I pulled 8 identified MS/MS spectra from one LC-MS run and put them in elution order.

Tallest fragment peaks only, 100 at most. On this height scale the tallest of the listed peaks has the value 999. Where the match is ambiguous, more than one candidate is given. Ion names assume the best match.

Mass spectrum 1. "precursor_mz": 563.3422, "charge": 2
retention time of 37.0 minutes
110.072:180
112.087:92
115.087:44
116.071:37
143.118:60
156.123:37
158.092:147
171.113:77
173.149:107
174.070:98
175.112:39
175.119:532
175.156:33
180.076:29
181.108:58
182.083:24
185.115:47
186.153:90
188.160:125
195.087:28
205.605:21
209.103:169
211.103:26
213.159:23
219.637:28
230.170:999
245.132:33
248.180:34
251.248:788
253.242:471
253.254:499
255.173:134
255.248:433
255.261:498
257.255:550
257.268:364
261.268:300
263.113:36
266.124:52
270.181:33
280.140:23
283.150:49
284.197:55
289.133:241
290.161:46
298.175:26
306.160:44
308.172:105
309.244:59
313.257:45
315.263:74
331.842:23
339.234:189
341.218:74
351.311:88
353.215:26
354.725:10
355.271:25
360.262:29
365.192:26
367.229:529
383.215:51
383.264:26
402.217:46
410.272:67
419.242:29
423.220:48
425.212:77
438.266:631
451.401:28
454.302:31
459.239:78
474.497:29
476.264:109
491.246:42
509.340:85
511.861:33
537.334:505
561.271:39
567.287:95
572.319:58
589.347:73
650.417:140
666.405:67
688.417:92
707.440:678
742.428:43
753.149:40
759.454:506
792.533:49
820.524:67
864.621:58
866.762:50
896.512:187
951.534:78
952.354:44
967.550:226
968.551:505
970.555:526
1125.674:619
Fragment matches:
y1: 175.119
y2: 306.160
y3: 419.242
y4: 476.264
y5: 589.347
y6: 688.417
y7: 759.454
b1: 367.229
b2: 438.266
b3: 537.334
b4: 650.417
b5: 707.440
b6: 820.524
y1-17: 158.092
y2-17: 289.133
y3-17: 402.217
y4-17: 459.239
y5-17: 572.319
y7-17: 742.428
a1: 339.234
a2: 410.272
a3: 509.340
a6: 792.533
parent: 1125.674
int. VLG: 270.181
int. AVL: 284.197
int. AVLG: 341.218
int. VLGL: 383.264
imm H: 110.072
imm R-17: 112.087
intact tag: 230.170
Likeliest peptide: [TMT6plex]-HAVLGLMR, probability 85%; else [TMT6plex]-HAVIGLMR, probability 15%
The sequence fits with Ile and with Leu.
Calculated monoisotopic mass: 1124.6691 Da
Intensity explained: 46%
Bonds covered: 7 of 7
Measured neutral mass: 1124.670 Da

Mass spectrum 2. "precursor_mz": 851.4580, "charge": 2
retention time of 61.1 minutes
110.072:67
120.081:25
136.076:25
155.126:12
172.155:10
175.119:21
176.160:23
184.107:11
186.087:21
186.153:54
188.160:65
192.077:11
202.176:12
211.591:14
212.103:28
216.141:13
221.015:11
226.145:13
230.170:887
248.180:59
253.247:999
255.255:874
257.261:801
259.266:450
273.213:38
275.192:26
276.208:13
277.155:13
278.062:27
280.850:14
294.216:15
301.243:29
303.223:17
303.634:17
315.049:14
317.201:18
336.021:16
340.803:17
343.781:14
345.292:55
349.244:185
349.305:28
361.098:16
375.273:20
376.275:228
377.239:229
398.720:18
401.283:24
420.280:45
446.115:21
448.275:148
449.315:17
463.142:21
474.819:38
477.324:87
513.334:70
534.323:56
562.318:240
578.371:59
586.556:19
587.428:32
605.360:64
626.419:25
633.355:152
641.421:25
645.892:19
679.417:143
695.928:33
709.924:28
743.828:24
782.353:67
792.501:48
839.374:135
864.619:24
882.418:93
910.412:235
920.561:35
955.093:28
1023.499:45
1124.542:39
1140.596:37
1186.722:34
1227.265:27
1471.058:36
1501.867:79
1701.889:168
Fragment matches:
y1: 376.275
y2: 477.324
y3: 578.371
y4: 679.417
y5: 792.501
y7: 920.561
y9: 1140.596
b1: 377.239
b2: 448.275
b3: 562.318
b4: 633.355
b5: 782.353
b6: 839.374
b7: 910.412
b8: 1023.499
b9: 1124.542
a1: 349.244
a2: 420.280
a3: 534.323
a4: 605.360
a7: 882.418
int. AC[+45.9877]G: 278.062
imm F: 120.081
intact tag: 230.170
Likeliest peptide: [+229.1629]-FANAC[+45.9877]GAITTTK[+229.1629], probability 90%
Protein: fructokinase (KIW84_057973, A0A9D4X4P7)
Organism: Pisum sativum
Measured neutral mass: 1700.901 Da

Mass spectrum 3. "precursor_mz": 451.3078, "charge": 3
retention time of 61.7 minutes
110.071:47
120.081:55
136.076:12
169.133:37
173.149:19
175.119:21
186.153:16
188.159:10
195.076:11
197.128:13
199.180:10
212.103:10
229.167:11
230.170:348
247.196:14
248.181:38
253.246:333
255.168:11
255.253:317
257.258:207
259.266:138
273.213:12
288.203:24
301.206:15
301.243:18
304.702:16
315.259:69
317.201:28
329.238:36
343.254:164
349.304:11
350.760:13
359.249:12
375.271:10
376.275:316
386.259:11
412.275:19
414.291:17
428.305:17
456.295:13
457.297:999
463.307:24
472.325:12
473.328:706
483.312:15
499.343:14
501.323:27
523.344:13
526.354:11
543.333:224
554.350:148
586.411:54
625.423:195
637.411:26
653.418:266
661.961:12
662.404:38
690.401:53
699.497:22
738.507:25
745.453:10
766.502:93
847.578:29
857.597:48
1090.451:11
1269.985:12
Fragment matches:
y1: 376.275
y2: 473.328
y3: 586.411
y4: 699.497
b5: 653.418
b6: 766.502
y1-17: 359.249
a5: 625.423
a6: 738.507
intact tag: 230.170
Likeliest peptide: [TMT6plex]-GLPVGLLPK[TMT6plex], probability 85%
Calculated monoisotopic mass: 1350.9005 Da
Intensity explained: 36%
Bonds covered: 4 of 8
Protein: Uncharacterized protein (KIW84_033408, A0A9D4Y030)
Organism: Pisum sativum
Measured neutral mass: 1350.902 Da

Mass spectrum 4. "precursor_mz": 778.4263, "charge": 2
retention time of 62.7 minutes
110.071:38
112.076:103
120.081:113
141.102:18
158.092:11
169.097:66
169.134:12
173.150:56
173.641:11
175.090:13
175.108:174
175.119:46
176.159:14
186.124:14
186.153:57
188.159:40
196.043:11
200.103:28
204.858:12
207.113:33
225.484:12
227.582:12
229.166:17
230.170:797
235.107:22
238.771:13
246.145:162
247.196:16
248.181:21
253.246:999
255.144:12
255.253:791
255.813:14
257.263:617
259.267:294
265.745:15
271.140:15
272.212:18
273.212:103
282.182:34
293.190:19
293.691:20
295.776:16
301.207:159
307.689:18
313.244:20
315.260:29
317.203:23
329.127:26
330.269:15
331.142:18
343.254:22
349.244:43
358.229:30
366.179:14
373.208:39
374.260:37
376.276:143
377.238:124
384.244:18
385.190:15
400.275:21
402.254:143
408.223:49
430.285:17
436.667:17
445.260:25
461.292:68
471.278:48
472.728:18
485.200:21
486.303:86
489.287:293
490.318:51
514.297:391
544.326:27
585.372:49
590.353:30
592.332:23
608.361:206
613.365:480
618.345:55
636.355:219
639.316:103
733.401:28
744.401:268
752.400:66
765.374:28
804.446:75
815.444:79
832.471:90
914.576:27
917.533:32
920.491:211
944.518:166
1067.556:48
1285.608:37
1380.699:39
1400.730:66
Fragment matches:
y1: 376.276
y2: 490.318
y3: 639.316
y4: 752.400
y6: 920.491
y7: 1067.556
b1: 301.207
b2: 402.254
b3: 489.287
b4: 636.355
b5: 733.401
b6: 804.446
b7: 917.533
b2-18: 384.244
b3-18: 471.278
b4-18: 618.345
a1: 273.212
a2: 374.260
a3: 461.292
a4: 608.361
int. PAL: 282.182
imm F: 120.081
intact tag: 230.170
Likeliest peptide: [+229.1629]-ATSFPALC[+45.9877]NK[+229.1629], probability 90%
Protein: Protein DJ-1 B (KIW84_056706, A0A9D4X3Y5)
Organism: Pisum sativum
Measured neutral mass: 1554.838 Da

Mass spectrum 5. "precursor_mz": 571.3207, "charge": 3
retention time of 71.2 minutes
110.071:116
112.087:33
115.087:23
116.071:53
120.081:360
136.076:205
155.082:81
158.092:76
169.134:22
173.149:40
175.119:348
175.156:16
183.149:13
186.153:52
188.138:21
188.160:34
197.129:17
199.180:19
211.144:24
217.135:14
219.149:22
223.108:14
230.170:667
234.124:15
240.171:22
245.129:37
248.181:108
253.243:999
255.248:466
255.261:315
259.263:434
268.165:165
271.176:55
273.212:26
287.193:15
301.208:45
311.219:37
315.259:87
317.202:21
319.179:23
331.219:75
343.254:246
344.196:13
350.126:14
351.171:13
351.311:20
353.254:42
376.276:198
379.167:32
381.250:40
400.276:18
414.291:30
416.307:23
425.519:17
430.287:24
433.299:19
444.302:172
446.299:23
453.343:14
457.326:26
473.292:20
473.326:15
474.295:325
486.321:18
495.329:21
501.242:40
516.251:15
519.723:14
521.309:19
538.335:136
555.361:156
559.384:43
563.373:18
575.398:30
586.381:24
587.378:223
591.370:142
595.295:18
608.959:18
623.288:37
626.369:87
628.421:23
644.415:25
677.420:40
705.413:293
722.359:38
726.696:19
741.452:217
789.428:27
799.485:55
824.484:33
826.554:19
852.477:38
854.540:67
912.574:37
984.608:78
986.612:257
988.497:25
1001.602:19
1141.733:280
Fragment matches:
y1: 376.276
y3: 626.369
y4: 789.428
b1: 331.219
b2: 444.302
b3: 591.370
b4: 705.413
b5: 852.477
a2: 416.307
a3: 563.373
a4: 677.420
a5: 824.484
imm F: 120.081
imm Y: 136.076
intact tag: 230.170
Likeliest peptide: [TMT6plex]-TLFNFAYSYK[TMT6plex], probability 90%
Calculated monoisotopic mass: 1710.9387 Da
Intensity explained: 26%
Bonds covered: 8 of 9
Protein: Long-chain-fatty-acid--CoA ligase (KIW84_025425, A0A9D5BD63)
Organism: Pisum sativum
Measured neutral mass: 1710.940 Da

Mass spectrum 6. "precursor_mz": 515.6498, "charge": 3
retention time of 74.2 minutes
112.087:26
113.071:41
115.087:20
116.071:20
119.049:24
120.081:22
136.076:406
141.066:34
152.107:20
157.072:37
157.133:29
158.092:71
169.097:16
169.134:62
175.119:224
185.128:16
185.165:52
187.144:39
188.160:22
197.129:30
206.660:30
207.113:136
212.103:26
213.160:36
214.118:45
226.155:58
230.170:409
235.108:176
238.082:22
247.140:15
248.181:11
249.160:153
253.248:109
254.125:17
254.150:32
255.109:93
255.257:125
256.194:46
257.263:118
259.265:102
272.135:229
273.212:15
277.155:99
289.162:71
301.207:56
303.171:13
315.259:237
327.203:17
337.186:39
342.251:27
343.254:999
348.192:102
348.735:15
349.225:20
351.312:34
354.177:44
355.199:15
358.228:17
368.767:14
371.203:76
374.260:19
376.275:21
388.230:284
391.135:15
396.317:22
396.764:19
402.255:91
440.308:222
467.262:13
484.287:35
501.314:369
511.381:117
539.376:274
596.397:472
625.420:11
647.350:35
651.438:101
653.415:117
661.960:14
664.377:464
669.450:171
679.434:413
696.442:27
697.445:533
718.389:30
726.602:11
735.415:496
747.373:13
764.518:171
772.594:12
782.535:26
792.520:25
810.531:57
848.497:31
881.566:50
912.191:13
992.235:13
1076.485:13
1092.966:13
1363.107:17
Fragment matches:
y1: 175.119
y2: 289.162
y3: 388.230
y4: 501.314
y5: 664.377
y6: 735.415
y7: 848.497
b1: 343.254
b2: 440.308
b3: 539.376
b4: 596.397
b5: 697.445
b6: 810.531
b7: 881.566
y1-17: 158.092
y2-17: 272.135
y3-17: 371.203
y4-17: 484.287
y5-17: 647.350
y6-17: 718.389
b5-18: 679.434
b6-18: 792.520
a1: 315.259
a3: 511.381
a5: 669.450
a6: 782.535
int. IA-28: 157.133
int. PV-28: 169.134
int. IA: 185.128
int. LV-28: 185.165
int. PV: 197.129
int. AY-28: 207.113
int. LV: 213.160
int. VN: 214.118
int. AY: 235.108
int. YL-28: 249.160
int. PVG: 254.150
int. YL: 277.155
int. LVN: 327.203
int. IAY: 348.192
int. PVGT: 355.199
imm R-17: 112.087
imm Y: 136.076
intact tag: 230.170
Likeliest peptide: [TMT6plex]-LPVGTIAYLVNR, probability 99%
Calculated monoisotopic mass: 1543.9289 Da
Intensity explained: 79%
Bonds covered: 11 of 11
Protein: Cupin type-1 domain-containing protein (KIW84_056028, A0A9D4X1R0)
Organism: Pisum sativum
Measured neutral mass: 1543.928 Da

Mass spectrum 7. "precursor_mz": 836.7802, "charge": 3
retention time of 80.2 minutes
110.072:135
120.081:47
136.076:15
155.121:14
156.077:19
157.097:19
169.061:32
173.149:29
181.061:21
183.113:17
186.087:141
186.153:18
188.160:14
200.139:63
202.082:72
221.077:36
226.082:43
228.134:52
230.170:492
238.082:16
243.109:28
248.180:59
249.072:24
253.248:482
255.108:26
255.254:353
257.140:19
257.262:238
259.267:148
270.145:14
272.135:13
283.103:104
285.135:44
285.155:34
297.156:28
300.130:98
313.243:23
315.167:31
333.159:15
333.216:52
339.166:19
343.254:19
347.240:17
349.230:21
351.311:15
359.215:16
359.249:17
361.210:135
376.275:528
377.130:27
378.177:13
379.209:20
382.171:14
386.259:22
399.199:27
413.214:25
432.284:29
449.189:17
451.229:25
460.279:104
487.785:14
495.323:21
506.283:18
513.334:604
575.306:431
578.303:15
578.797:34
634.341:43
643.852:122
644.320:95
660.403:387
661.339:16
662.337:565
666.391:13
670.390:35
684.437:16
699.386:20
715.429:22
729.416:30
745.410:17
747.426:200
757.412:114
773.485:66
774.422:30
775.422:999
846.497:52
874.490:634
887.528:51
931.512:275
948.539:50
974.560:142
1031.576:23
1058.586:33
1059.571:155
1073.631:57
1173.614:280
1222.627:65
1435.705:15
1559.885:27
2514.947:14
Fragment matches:
y1: 376.275
y2: 513.334
y3: 660.403
y4: 773.485
y5: 887.528
y6: 974.560
y6(2+): 487.785
y7: 1073.631
y8: 1222.627
b1: 361.210
b2: 460.279
b3: 575.306
b4: 662.337
b5: 775.422
b6: 874.490
b7: 931.512
b8: 1059.571
b9: 1173.614
b11: 1435.705
y1-17: 359.249
y2-18: 495.323
b5-18: 757.412
a1: 333.216
a2: 432.284
a4: 634.341
a5: 747.426
a6: 846.497
a8: 1031.576
int. VG: 157.097
int. GQ: 186.087
int. NL-28: 200.139
int. SN: 202.082
int. C[+45.9877]V-28: 221.077
int. NL: 228.134
int. QN: 243.109
int. C[+45.9877]V: 249.072
int. FH-28: 257.140
int. FH: 285.135
int. VGQ: 285.155
int. SNI-18: 297.156
int. GQN: 300.130
int. SNI: 315.167
int. NLC[+45.9877]: 377.130
int. VGQN: 399.199
int. GQNL: 413.214
int. LC[+45.9877]VS: 449.189
imm H: 110.072
imm F: 120.081
intact tag: 230.170
Likeliest peptide: [+229.1629]-MVDSLVGQNLC[+45.9877]VSNIFHK[+229.1629], probability 90%
Protein: Serpin domain-containing protein (KIW84_051541, A0A9D4WMC9)
Organism: Pisum sativum
Measured neutral mass: 2507.319 Da

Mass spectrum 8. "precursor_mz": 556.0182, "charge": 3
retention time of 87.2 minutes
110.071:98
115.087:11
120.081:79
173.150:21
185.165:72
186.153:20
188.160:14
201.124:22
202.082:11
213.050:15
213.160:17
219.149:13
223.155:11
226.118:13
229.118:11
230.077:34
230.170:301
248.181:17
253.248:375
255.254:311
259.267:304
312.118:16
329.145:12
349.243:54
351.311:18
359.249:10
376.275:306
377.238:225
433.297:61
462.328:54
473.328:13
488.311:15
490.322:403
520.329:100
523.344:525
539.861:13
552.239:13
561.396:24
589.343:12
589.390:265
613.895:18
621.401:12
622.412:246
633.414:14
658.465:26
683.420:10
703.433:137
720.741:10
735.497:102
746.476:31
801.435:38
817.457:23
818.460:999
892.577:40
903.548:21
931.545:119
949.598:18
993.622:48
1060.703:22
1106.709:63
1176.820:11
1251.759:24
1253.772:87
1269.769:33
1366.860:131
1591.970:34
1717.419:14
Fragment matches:
y1: 376.275
y2: 523.344
y3: 622.412
y4: 735.497
b1: 377.238
b2: 490.322
b3: 589.390
b4: 703.433
b5: 818.460
b6: 931.545
y1-17: 359.249
b5-17: 801.435
a1: 349.243
a2: 462.328
a3: 561.396
a6: 903.548
int. LV-28: 185.165
int. DI-28: 201.124
int. ND-28: 202.082
int. LV: 213.160
int. DI: 229.118
int. ND: 230.077
int. VND: 329.145
imm F: 120.081
intact tag: 230.170
Likeliest peptide: [TMT6plex]-FLVNDILVFK[TMT6plex], probability 99%
Calculated monoisotopic mass: 1665.0271 Da
Intensity explained: 66%
Bonds covered: 9 of 9
Protein: Phytocyanin domain-containing protein (KIW84_044265, A0A9D4XKN2)
Organism: Pisum sativum
Measured neutral mass: 1665.033 Da

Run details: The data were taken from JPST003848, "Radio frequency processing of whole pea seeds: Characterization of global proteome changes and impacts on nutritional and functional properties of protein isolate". The sample material stems from Lathyrus oleraceus subsp. oleraceus. Sample conditions: material: seed protein isolate. The sample was digested using trypsin. The spectra were recorded on Q Exactive.